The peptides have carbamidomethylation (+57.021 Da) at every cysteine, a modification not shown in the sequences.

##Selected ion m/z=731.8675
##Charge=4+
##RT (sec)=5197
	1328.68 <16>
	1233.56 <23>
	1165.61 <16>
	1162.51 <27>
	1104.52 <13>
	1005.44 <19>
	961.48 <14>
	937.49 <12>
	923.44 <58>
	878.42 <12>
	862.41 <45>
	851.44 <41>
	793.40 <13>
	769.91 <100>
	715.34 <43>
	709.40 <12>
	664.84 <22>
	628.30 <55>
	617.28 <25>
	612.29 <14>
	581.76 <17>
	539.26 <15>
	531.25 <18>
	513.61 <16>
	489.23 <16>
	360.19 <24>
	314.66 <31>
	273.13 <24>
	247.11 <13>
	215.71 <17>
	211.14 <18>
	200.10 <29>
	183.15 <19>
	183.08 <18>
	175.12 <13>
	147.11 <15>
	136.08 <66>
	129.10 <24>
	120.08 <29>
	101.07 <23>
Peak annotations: 147.11 y(1)+ +K; 709.40 y(6)+; 937.49 y(8)+ +DL; 1165.61 y(10)+ +DL; 1328.68 y(11)+ +Y; 664.84 y(11)++; 769.91 y(13)++ +PL; 513.61 y(13)+++; 851.44 y(14)++ +Y; 200.10 b(2)+ +AQ; 793.40 b(7)+; 612.29 b(11)++; 129.10 y(1)-H2O+; 183.08 b(2)-NH3+; 862.41 b(8)-H2O+; 539.26 b(10)-H2O++; 183.15 internal PL-CO; 211.14 internal PL; 489.23 internal PLYD; 101.07 Q immonium; 120.08 F immonium; 136.08 Y immonium
Putative peptide: AQQIHSQSSQQYPLYDLDLGKFTEK (prob. 90%)
Theoretical neutral mass: 2923.4352 Da | Precursor error: +1.9 ppm | Intensity explained: 56% | Bonds covered: 9 of 24 | Organism: Mus musculus | Observed mass: 2923.441 Da
Probable second peptide in the scan: YGGLHFSDQVEVFSPPGSDR (3+, m/z 732.01): 175.12 y(1)+; 531.25 y(5)+; 628.30 y(6)+; 715.34 y(7)+; 961.48 y(9)+; 1005.44 b(9)+; 1233.56 b(11)+

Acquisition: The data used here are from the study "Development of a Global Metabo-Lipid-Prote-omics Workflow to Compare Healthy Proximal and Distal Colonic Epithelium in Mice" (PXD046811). The origin of the sample is Mus musculus. Experimental condition: genotype: wild type; health: healthy. Enzyme used for proteolysis: trypsin. Run on Q Exactive HF-X, fragmented with HCD.